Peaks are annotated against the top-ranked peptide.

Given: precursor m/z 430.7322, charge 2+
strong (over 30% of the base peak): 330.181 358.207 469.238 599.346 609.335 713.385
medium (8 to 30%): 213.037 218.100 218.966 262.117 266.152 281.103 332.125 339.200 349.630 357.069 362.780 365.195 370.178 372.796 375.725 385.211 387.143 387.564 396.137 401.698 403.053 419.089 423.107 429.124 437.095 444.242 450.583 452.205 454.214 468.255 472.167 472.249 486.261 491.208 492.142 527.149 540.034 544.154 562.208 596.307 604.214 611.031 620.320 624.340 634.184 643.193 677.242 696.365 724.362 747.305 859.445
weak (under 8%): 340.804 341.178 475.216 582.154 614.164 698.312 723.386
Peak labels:
262.117 → b2
339.200 → int IQP
341.178 → y3-NH3
358.207 → y3
468.255 → y4-H2O
469.238 → y4-NH3
486.261 → y4
599.346 → y5
696.365 → y6-NH3
713.385 → y6
Call: FNIQPNK
Match probability: 99%
Precursor mass error: -6.2 ppm
Bond coverage: 4 of 6
Protein match: NADH-cytochrome b5 reductase 1 (CYB5R1, Q3MHW9)
Taxon: Bos taurus
Stretches of unproven order: P5-K7

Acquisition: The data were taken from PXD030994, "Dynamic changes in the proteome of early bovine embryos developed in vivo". The material is from Bos taurus. Proteins were subjected to digestion with trypsin. MS used: timsTOF Pro.